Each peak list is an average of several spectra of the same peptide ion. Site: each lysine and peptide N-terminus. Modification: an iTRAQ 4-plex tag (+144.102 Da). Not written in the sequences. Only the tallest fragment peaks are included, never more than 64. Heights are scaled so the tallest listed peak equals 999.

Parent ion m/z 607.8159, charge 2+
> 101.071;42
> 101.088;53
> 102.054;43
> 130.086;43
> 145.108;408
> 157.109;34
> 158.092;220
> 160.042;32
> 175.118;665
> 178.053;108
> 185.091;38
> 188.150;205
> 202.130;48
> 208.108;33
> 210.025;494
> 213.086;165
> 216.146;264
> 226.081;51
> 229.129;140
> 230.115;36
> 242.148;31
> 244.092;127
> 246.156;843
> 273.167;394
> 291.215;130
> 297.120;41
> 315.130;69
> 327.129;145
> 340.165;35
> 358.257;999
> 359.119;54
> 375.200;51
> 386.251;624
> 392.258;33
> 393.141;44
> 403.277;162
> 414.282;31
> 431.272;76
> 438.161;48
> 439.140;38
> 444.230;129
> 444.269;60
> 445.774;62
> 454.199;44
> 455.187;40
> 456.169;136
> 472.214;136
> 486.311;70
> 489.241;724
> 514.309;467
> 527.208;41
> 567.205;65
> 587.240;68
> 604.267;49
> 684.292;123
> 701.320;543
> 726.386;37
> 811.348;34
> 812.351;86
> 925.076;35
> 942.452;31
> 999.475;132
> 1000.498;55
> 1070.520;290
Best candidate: AGLQPDNEAR [very high, 99%]
Calculated mass: 1213.6173 Da; Matched intensity: 79%; Bonds covered: 9 of 9; Species: Arabidopsis thaliana; Residues whose order the peaks leave open: none
Peak labels:
101.071,immonium Q
102.054,immonium E
145.108,intact tag
157.109,y1-H2O
158.092,y1-NH3
175.118,y1
185.091,int. PD-CO
188.150,a1
213.086,int. PD
216.146,b1
226.081,int. NE-H2O
229.129,y2-NH3
242.148,int. LQ
244.092,int. NE
246.156,y2
273.167,b2
297.120,int. NEA-H2O
315.130,int. NEA
327.129,int. PDN
358.257,a3
359.119,int. DNE
375.200,y3
386.251,b3
455.187,int. QPDN
456.169,int. PDNE
472.214,y4-NH3
486.311,a4
489.241,y4
514.309,b4
527.208,int. PDNEA
587.240,y5-NH3
604.267,y5
684.292,y6-NH3
701.320,y6
726.386,b6
812.351,y7-NH3
999.475,y9

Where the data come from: Sampled organism(s): Arabidopsis thaliana. Peptide fragmentation: HCD.